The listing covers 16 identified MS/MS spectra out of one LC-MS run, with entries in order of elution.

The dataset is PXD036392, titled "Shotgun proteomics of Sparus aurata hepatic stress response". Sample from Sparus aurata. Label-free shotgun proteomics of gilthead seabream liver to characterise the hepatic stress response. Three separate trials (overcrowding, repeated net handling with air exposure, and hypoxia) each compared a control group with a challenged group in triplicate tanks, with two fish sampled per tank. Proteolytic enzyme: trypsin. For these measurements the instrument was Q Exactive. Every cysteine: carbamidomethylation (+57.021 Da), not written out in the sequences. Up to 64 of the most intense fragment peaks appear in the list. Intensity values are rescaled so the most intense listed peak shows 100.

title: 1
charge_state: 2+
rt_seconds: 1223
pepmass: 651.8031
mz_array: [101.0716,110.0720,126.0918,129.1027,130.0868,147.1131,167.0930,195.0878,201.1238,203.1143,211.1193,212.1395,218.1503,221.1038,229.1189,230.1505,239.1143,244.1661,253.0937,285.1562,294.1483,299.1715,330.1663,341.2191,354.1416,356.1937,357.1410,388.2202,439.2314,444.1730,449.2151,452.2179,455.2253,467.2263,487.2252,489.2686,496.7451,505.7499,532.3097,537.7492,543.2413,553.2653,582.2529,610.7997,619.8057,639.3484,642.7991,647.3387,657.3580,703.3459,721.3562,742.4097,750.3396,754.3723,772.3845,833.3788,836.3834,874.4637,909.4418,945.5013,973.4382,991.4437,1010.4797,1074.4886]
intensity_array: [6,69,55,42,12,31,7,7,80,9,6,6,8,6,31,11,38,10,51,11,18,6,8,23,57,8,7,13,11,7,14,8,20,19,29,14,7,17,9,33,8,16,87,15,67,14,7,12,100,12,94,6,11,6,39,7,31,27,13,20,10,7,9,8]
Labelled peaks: 147.1131 is y1 +K | 294.1483 is y2 +M(ox) | 452.2179 is y4 +GT | 553.2653 is y5 +T | 721.3562 is y7 +PA | 836.3834 is y8 +D | 973.4382 is y9 +H | 487.2252 is y9²⁺ | 1074.4886 is y10 +T | 537.7492 is y10²⁺ | 229.1189 is b2 +DI | 330.1663 is b3 +T | 467.2263 is b4 +H | 582.2529 is b5 +D | 750.3396 is b7 +PA | 129.1027 is y1-H2O | 130.0868 is y1-NH3 | 230.1505 is y2-CH4SO | 388.2202 is y4-CH4SO | 489.2686 is y5-CH4SO | 657.3580 is y7-CH4SO | 703.3459 is y7-H2O | 772.3845 is y8-CH4SO | 909.4418 is y9-CH4SO | 455.2253 is y9-CH4SO²⁺ | 505.7499 is y10-CH4SO²⁺ | 449.2151 is b4-H2O | 833.3788 is b8-H2O | 991.4437 is b10-H2O | 201.1238 is a2 | 439.2314 is a4 | 619.8057 is precursor-CH4SO²⁺ | 642.7991 is precursor-H2O²⁺ | 211.1193 is int. TH-CO | 221.1038 is int. TH-H2O | 239.1143 is int. TH | 253.0937 is int. HD | 354.1416 is int. THD | 110.0720 is imm(H)
Likeliest peptide: DITHDPATGTM(ox)K - secure
Mods: oxidation on M11
Taxon: Sparus aurata

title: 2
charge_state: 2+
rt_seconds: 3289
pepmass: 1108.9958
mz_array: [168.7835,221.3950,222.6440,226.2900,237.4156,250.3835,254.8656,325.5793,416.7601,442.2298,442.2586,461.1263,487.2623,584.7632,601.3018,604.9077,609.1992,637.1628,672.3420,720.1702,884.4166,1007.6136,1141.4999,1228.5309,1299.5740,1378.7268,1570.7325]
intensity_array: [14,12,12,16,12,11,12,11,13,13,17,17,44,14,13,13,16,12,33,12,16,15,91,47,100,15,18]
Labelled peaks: 487.2623 is y4 | 601.3018 is y5 +N | 672.3420 is y6 +A | 884.4166 is y8 +PD | 1141.4999 is y10 +PC | 1228.5309 is y11 +S | 1299.5740 is y12 +A | 1570.7325 is y15 +GTI
Likeliest peptide: VLNCCGTIASPCPDANPNTR - probable
Mods: only the fixed ones
Taxon: Sparus aurata

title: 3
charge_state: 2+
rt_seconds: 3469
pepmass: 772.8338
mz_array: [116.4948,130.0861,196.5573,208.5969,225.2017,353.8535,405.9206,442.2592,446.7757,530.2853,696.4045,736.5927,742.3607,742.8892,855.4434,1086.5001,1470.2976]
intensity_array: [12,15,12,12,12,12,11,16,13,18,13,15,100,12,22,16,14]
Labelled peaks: 530.2853 is y4 | 742.3607 is y6 +PD | 855.4434 is y7 +I
Likeliest peptide: DNTEDDIPDFHAR - probable
Mods: none
Taxon: Sparus aurata

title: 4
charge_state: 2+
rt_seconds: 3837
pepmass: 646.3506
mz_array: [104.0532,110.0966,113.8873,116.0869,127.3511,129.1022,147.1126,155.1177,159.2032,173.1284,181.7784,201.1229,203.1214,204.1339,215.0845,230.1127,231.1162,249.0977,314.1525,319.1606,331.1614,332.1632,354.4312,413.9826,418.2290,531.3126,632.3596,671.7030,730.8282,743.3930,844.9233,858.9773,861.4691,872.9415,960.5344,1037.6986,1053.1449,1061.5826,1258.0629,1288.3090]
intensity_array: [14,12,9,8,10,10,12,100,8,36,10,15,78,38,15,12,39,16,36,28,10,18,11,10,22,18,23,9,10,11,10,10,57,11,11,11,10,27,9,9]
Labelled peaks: 147.1126 is y1 +K | 204.1339 is y2 +G | 319.1606 is y3 +D | 418.2290 is y4 +V | 531.3126 is y5 +L | 632.3596 is y6 +T | 861.4691 is y8 +TQ | 960.5344 is y9 +V | 1061.5826 is y10 +T | 231.1162 is b2 +VM | 332.1632 is b3 +T | 129.1022 is y1-H2O | 743.3930 is y7-NH3 | 314.1525 is b3-H2O | 203.1214 is a2 | 173.1284 is int. TV-CO | 201.1229 is int. TV | 230.1127 is int. TQ | 331.1614 is int. TQT | 104.0532 is imm(M)
Likeliest peptide: VMTVTQTLVDGK - secure
Mods: none
Taxon: Sparus aurata

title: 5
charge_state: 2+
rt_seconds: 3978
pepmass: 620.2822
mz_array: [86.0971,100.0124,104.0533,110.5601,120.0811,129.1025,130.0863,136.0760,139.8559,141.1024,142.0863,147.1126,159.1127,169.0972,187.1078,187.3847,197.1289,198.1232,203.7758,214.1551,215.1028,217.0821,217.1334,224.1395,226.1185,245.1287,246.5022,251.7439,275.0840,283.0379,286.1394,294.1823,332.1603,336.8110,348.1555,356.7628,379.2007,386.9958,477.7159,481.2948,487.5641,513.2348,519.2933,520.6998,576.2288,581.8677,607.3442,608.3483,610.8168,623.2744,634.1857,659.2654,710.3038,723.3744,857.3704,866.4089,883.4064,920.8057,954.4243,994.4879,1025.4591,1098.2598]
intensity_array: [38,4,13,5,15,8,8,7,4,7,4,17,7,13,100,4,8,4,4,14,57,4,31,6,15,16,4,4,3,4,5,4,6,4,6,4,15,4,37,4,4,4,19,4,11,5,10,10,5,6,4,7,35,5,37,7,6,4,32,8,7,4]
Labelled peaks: 147.1126 is y1 +K | 379.2007 is y3 +TM | 623.2744 is y5 +ED | 710.3038 is y6 +S | 857.3704 is y7 +F | 954.4243 is y8 +P | 477.7159 is y8²⁺ | 1025.4591 is y9 +A | 513.2348 is y9²⁺ | 215.1028 is b2 +DV | 286.1394 is b3 +A | 129.1025 is y1-H2O | 130.0863 is y1-NH3 | 187.1078 is a2 | 141.1024 is int. AP-CO | 169.0972 is int. AP | 217.0821 is int. SE | 217.1334 is int. PF-CO | 245.1287 is int. PF | 332.1603 is int. PFS | 576.2288 is int. PFSED | 104.0533 is imm(M) | 120.0811 is imm(F)
Likeliest peptide: DVAPFSEDTMK - secure
Mods: none
Taxon: Sparus aurata

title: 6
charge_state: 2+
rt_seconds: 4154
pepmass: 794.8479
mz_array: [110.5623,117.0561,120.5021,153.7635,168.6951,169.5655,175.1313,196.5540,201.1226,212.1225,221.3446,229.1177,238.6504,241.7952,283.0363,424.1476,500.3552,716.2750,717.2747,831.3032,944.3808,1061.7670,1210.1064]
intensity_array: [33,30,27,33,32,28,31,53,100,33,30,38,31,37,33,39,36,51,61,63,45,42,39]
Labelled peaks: 716.2750 is y5 | 831.3032 is y6 +D | 944.3808 is y7 +I | 229.1177 is b2 +DI | 201.1226 is a2
Likeliest peptide: DITDSLIDHCEDR - probable
Mods: only the fixed ones
Taxon: Sparus aurata

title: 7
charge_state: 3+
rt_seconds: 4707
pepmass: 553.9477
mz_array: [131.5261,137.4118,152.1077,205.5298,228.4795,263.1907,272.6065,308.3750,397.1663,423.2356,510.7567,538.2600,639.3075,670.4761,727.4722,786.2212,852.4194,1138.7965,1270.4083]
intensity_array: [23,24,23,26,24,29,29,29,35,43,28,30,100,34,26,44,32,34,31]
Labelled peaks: 423.2356 is y3 +FTR | 538.2600 is y4 +D | 639.3075 is y5 +T | 852.4194 is y7 +NV | 397.1663 is b3 +VCH
Likeliest peptide: VCHLQGINVTDFTR - probable
Mods: only the fixed ones

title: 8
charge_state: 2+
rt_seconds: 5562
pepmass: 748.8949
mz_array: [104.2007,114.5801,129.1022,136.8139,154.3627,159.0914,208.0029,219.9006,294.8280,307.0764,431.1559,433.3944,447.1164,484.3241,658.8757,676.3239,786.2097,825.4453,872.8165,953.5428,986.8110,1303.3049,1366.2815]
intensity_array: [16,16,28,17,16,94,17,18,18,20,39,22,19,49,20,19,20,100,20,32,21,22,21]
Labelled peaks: 484.3241 is y4 | 825.4453 is y7 +PED | 953.5428 is y8 +K | 431.1559 is b3 +DEW | 159.0914 is imm(W)
Likeliest peptide: DEWLKPEDLPVR - probable
Mods: none
Taxon: Sparus aurata

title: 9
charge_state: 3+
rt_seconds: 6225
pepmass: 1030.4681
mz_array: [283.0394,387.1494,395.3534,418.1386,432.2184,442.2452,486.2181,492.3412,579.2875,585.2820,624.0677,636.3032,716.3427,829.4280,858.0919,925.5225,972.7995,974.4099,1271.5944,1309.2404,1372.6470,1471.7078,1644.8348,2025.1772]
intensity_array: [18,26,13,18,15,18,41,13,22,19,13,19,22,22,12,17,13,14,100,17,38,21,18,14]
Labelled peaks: 432.2184 is y4 | 579.2875 is y5 +F | 716.3427 is y6 +H | 829.4280 is y7 +L | 1271.5944 is y11 | 636.3032 is y11²⁺ | 1372.6470 is y12 +T | 1471.7078 is y13 +V | 387.1494 is b4 | 486.2181 is b5 +V | 585.2820 is b6 +V | 418.1386 is int. CQE
Likeliest peptide: AEADVVCQEINCGTAVTPTEDLHFGEAR - probable
Mods: only the fixed ones
Taxon: Sparus aurata

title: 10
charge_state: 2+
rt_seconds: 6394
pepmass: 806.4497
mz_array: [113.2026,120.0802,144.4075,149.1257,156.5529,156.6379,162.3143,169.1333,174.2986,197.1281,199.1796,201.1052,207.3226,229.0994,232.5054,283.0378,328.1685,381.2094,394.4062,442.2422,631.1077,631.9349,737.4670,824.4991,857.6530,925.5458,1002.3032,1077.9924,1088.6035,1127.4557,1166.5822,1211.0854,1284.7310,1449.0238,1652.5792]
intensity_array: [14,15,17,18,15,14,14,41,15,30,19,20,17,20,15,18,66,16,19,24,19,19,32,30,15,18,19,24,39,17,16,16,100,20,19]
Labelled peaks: 737.4670 is y7 | 824.4991 is y8 +S | 925.5458 is y9 +T | 1088.6035 is y10 +Y | 1284.7310 is y12 +PV | 229.0994 is b2 +MP | 328.1685 is b3 +V | 201.1052 is a2
Likeliest peptide: MPVPVYTSPGVVLPR - probable
Mods: none
Taxon: Sparus aurata

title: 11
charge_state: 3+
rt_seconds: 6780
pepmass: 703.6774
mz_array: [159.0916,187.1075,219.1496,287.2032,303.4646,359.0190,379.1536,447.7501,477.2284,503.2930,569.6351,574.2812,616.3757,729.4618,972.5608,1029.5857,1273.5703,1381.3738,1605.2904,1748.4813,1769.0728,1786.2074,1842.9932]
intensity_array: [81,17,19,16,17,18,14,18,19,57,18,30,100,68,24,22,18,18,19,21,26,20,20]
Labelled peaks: 503.2930 is y4 | 616.3757 is y5 +L | 729.4618 is y6 +L | 972.5608 is y8 +GW | 1029.5857 is y9 +G | 219.1496 is a2 | 159.0916 is imm(W)
Likeliest peptide: VFCDQTSQNGGWLLIQSR - probable
Mods: only the fixed ones
Taxon: Sparus aurata

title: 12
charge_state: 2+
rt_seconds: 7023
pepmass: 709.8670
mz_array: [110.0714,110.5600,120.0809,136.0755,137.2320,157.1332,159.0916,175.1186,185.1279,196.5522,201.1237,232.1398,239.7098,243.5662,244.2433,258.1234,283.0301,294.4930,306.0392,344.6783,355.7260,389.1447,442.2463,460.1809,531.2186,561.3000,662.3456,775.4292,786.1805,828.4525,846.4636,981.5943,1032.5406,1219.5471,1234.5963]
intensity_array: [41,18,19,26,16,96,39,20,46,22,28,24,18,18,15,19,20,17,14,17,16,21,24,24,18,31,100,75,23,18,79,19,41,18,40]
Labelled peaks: 175.1186 is y1 +R | 232.1398 is y2 +G | 561.3000 is y5 +SLE | 662.3456 is y6 +T | 775.4292 is y7 +I | 846.4636 is y8 +A | 1032.5406 is y9 +W | 1234.5963 is y11 +SD | 185.1279 is b2 +AI | 828.4525 is y8-H2O | 157.1332 is a2 | 201.1237 is int. IS | 258.1234 is int. WA | 389.1447 is int. SDW | 460.1809 is int. SDWA | 159.0916 is imm(W)
Likeliest peptide: AISDWAITSLEGR - secure
Mods: none
Taxon: Sparus aurata

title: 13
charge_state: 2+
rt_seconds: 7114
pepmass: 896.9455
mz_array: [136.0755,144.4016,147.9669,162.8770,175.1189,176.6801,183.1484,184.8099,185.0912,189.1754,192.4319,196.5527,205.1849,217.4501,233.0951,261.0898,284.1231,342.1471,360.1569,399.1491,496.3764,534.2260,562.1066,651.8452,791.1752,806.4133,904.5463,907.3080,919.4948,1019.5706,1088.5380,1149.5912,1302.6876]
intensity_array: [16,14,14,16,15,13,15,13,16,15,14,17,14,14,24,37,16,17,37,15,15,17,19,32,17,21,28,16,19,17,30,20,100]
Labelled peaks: 175.1189 is y1 +R | 904.5463 is y8 | 1019.5706 is y9 +D | 1302.6876 is y12 +PGE | 651.8452 is y12²⁺ | 261.0898 is b2 +EM | 360.1569 is b3 +V | 342.1471 is b3-H2O | 233.0951 is a2 | 284.1231 is int. PGE | 399.1491 is int. PGED
Likeliest peptide: EMVMPGEDTSLTLTLR - probable
Mods: none
Taxon: Sparus aurata

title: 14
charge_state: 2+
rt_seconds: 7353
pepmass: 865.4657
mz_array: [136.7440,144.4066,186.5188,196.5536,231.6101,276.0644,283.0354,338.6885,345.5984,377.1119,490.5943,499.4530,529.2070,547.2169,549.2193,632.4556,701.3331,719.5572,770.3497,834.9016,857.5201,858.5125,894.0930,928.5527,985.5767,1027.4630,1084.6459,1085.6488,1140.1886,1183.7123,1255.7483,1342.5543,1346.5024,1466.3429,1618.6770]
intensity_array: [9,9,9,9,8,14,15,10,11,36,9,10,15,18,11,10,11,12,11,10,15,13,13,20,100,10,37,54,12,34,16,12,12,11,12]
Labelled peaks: 857.5201 is y9 | 928.5527 is y10 +A | 985.5767 is y11 +G | 1084.6459 is y12 +V | 1183.7123 is y13 +V | 377.1119 is b3 +TCD | 547.2169 is b5 +VA | 529.2070 is b5-H2O | 276.0644 is int. CD
Likeliest peptide: TCDVAVVGAGIVGLATAR - probable
Mods: only the fixed ones
Taxon: Sparus aurata

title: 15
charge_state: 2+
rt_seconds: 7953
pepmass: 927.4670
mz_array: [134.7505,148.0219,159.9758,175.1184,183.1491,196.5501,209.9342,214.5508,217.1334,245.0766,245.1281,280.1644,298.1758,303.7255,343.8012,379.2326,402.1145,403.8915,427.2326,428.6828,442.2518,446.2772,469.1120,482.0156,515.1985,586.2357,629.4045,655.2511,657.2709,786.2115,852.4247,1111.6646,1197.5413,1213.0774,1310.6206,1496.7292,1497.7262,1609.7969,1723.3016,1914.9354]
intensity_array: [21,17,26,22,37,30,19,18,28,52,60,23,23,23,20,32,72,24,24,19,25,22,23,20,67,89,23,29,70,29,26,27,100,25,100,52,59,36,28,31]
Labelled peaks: 175.1184 is y1 +R | 446.2772 is y4 +ALS | 852.4247 is y7 +YQD | 1197.5413 is y10 +SEE | 1310.6206 is y11 +L | 1496.7292 is y13 +SV | 1609.7969 is y14 +I | 245.1281 is b2 +FP | 427.2326 is b4-H2O | 217.1334 is a2 | 280.1644 is int. PIS-H2O | 298.1758 is int. PIS | 1497.7262 is y13 isotope
Likeliest peptide: FPISVLSEEYQDALSR - probable
Mods: none
Taxon: Sparus aurata

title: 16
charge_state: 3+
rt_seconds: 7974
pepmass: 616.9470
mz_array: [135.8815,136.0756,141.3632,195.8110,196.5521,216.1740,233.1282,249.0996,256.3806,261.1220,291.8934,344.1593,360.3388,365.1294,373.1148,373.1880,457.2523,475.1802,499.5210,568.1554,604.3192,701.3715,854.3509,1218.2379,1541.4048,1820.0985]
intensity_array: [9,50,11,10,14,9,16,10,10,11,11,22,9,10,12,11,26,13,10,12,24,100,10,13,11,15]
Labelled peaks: 457.2523 is y5 | 604.3192 is y6 +F | 701.3715 is y7 +P | 854.3509 is b7 | 475.1802 is b4-H2O | 233.1282 is int. PY-CO | 261.1220 is int. PY | 373.1880 is int. PFGA | 136.0756 is imm(Y)
Likeliest peptide: ETFDPYTYMPFGAGPR - probable
Mods: none
Taxon: Sparus aurata